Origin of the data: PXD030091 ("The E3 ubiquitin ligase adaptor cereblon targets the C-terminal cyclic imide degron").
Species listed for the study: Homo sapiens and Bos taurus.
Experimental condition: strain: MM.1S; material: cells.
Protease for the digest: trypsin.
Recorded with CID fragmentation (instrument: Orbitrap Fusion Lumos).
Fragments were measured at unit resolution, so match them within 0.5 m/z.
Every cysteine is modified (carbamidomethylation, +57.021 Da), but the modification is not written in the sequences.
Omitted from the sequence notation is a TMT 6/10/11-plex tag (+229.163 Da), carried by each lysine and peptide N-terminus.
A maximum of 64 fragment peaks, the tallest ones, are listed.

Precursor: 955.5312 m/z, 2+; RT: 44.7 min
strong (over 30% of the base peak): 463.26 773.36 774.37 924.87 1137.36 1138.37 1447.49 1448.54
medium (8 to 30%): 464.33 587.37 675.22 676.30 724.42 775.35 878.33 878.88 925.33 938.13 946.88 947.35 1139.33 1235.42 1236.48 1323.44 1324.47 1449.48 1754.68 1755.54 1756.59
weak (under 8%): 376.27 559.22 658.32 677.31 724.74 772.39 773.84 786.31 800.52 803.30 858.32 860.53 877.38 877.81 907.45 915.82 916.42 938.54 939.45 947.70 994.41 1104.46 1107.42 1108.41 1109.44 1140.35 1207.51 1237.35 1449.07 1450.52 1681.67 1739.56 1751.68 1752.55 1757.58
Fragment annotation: y1 at 376.27 | y2 at 463.26 | y2 iso1 at 464.33 | a1 at 559.22 | b1 at 587.37 | b2 at 658.32 | y4 at 675.22 | b9^2 at 724.42 | b3 at 773.36 | y5-NH3 at 786.31 | y5 at 803.30 | prec-NH3^2 at 947.35 | b6 at 1107.42 | y8 at 1137.36 | a7 at 1207.51 | b7 at 1235.42 | y10 at 1323.44 | y10 iso1 at 1324.47 | b9 at 1447.49 | b9 iso1 at 1448.54
Candidate sequences:
#1 KADGYNQPDSK (prob. 0.99)
Modifications: only the fixed ones; Elemental formula: C75[13C]12H139N18[15N]3O26; Theoretical neutral mass: 1909.0514 Da; Precursor error: -1.8 ppm; Backbone bonds with an ion: 7 of 10; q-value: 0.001; Neutral mass: 1909.048 Da